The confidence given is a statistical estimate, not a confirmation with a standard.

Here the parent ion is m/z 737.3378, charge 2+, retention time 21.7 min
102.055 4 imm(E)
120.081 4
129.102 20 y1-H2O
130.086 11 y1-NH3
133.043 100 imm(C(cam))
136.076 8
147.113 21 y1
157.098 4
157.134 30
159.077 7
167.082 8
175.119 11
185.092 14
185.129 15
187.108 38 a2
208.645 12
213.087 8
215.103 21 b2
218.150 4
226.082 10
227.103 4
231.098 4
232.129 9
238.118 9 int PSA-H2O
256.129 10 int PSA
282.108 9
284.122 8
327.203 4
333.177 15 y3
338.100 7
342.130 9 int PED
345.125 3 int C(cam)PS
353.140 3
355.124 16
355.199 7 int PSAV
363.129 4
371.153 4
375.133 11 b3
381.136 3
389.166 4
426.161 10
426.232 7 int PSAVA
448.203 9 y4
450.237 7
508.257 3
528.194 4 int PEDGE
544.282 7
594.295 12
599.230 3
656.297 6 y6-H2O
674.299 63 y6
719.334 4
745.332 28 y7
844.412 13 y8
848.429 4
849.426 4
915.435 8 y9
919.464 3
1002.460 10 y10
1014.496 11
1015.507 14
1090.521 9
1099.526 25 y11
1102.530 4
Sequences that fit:
- DVC(cam)PSAVAPEDGEK 99%
Mass error: +10.7 ppm | Cleavages seen: 10 of 13 | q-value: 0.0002 | Species: Felis catus

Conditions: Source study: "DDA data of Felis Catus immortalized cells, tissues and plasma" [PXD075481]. The sample was taken from Felis catus. Conditions of this sample: material: brain tissue; health: healthy. The proteins were cleaved with trypsin. Mass spectrometer Q Exactive HF, fragmentation HCD.